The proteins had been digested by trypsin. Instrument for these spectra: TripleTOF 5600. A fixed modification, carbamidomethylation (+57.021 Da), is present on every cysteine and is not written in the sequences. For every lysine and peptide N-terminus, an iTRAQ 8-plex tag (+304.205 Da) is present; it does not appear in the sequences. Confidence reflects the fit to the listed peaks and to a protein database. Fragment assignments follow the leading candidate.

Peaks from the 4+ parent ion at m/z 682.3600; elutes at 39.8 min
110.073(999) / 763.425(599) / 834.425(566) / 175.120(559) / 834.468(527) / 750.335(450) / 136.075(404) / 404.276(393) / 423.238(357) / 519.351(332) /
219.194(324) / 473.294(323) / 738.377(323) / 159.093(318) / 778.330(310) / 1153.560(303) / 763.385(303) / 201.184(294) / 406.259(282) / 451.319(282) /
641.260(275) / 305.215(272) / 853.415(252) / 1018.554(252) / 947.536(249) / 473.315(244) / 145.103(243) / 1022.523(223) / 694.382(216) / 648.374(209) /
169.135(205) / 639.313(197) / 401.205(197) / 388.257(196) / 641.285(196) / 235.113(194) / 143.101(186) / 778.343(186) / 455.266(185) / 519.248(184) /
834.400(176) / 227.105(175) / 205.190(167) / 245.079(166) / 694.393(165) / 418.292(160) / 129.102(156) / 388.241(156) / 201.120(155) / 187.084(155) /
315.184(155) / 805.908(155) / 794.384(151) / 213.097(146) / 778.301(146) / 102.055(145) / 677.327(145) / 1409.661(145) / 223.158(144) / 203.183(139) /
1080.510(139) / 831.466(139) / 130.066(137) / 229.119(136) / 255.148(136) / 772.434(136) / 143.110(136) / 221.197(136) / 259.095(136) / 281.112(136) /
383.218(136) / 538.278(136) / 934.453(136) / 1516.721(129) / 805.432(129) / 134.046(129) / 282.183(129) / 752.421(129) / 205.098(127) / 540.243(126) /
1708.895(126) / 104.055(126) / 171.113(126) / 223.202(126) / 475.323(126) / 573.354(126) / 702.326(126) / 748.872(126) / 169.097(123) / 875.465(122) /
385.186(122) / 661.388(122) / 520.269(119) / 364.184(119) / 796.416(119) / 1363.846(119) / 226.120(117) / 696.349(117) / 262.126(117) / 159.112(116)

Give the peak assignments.
175.120 is y1, 538.278 is y4, 694.382 is y5, 1080.510 is y9, 1409.661 is y12, 748.872 is y13²⁺, 1708.895 is y15, 406.259 is b1, 519.351 is b2, 648.374 is b3, 763.425 is b4, 834.468 is b5, 947.536 is b6, 1018.554 is b7, 520.269 is y4-H2O, 934.453 is y8-NH3, 696.349 is y12-H2O²⁺, 796.416 is y14-H2O²⁺, 102.055 is immonium E, 110.073 is immonium H, 305.215 is cleaved tag

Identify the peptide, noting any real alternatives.
TIEDAIAVLSVTEEAADRHPER (99%)